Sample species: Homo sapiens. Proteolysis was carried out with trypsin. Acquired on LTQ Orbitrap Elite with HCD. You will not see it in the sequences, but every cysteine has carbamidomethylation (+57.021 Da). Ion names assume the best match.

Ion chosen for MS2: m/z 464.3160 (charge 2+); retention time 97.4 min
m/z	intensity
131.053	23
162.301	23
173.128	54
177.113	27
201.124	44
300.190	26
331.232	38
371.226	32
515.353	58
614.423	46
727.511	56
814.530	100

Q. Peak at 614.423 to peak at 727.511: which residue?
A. The peaks are 113.088 apart, matching leucine or isoleucine (L/I) with residue mass 113.084.

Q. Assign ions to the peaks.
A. a2+ = 173.128, b2+ = 201.124, internal SLV = 300.190, y3+ = 331.232, internal SLVA = 371.226, y5+ = 515.353, y6+ = 614.423, y7+ = 727.511, y8+ = 814.530

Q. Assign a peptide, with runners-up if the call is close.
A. ISLVAIALK
P(correct): 99%

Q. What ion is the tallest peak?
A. What appears at m/z 814.530 is y8+, namely the last 8 residues (SLVAIALK), charge 1+.

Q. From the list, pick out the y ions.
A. y3, y5, y6, y7 and y8.

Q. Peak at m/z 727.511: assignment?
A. The ion observed at m/z 727.511 is y7+. It represents the last 7 residues (LVAIALK), charge 1+.

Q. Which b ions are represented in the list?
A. b2.